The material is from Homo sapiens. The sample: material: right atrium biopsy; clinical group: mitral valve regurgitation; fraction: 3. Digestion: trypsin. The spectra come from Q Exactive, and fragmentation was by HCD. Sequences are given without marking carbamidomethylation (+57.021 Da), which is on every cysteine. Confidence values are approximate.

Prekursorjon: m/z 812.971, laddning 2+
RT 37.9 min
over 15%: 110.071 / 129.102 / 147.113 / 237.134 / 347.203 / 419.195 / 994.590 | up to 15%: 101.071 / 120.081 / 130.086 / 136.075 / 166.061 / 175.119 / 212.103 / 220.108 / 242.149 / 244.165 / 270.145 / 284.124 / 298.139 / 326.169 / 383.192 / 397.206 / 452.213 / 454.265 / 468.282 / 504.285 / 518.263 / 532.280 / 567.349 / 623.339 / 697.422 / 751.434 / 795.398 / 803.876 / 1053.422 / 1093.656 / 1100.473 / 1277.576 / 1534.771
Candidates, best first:
1. LSAM(ox)LVPVTPEVKPK (high)
Mods: oxidation on M4
Chemical formula: C74H129N17O21S
Calculated monoisotopic mass: 1623.9270 Da
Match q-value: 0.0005
Taxon: Homo sapiens
Precursor neutral mass: 1623.927 Da
Fragment annotation: 129.102 y1-18; 130.086 y1-17; 147.113 y1; 244.165 y2; 326.169 PEV internal; 419.195 b4; 454.265 PEVK internal; 468.282 b5-64; 504.285 a5; 532.280 b5; 567.349 b6-64; 623.339 PVTPEV internal; 697.422 y6; 994.590 y9; 1093.656 y10